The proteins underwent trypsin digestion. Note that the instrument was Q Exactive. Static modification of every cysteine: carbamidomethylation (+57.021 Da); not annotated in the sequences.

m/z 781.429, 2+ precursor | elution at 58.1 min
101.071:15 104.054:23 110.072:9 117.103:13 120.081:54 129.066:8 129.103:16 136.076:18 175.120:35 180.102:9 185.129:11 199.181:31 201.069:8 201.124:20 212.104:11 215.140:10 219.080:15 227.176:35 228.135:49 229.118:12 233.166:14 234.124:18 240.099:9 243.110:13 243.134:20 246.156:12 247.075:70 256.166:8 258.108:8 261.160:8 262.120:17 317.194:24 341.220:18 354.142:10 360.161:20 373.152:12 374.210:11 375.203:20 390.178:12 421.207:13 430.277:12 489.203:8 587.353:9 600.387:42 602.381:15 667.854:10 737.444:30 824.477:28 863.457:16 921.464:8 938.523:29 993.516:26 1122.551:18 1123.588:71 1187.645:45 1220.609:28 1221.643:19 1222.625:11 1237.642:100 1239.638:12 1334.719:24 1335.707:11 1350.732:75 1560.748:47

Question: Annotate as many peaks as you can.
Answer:
175.12 → y1+
602.38 → y4+
993.52 → y7+
1122.55 → y8+
1221.64 → y9+
1334.72 → y10+
667.85 → y10++
228.14 → b2+
341.22 → b3+
101.07 → imm(Q)
120.08 → imm(F)

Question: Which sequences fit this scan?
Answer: VQLVEFEDKIWR
Reliability: 99%
Another precursor seems to contribute: MDLEQNFIINGQNSHGLIAAR [z=3] - y2+ 246.16, b2+ 247.08, y3+ 317.19, b3+ 360.16, y4+ 430.28, b4+ 489.20, y6+ 600.39, y7+ 737.44, y8+ 824.48, y9+ 938.52, y12+ 1237.64, y13+ 1350.73